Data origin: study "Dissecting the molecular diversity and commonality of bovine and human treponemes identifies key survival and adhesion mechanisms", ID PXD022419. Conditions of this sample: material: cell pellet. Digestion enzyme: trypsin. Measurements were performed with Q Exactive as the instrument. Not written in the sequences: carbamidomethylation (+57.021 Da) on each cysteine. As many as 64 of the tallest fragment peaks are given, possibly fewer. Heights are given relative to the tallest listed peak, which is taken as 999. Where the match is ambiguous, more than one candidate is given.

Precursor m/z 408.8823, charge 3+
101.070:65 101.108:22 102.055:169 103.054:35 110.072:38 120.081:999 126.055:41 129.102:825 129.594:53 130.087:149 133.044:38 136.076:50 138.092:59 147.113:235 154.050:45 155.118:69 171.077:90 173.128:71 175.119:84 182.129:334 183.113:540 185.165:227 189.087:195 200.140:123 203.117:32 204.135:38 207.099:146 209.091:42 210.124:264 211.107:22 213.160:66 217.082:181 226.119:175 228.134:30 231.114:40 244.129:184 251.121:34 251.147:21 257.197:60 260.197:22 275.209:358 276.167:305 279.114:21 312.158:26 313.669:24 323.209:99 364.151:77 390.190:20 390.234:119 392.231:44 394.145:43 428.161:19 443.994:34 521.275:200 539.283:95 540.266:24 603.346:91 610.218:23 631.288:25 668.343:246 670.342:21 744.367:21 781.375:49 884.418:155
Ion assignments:
101.070 a1
101.108 Imm-K
102.055 Imm-E
120.081 Imm-F
129.102 y1-H2O
129.594 y2-NH3++
130.087 y1-NH3
147.113 y1
185.165 int(VI-CO)
189.087 int(SE-CO)
200.140 a2
210.124 b2-H2O
211.107 b2-NH3
213.160 int(VI)
217.082 int(SE)
228.134 b2
244.129 int(DK)
251.121 int(FM-CO)
257.197 y2-H2O
275.209 y2
279.114 int(FM)
323.209 b3-H2O
364.151 int(SEF)
390.190 y6-H2O++
390.234 y3
394.145 int(FMD)
521.275 y4
539.283 b5-H2O
540.266 b5-NH3
668.343 y5
884.418 y7
First choice: QVISEFMDKK
Conf.: almost certain, 99%
Other contenders: none
PTMs: none
Bond coverage: 7 of 9
Protein match: Cytidine deaminase (cdd, A0A0B7GU27)
Measured neutral mass: 1223.625 Da
Residues whose order the peaks leave open: Q1-V2, S4-E5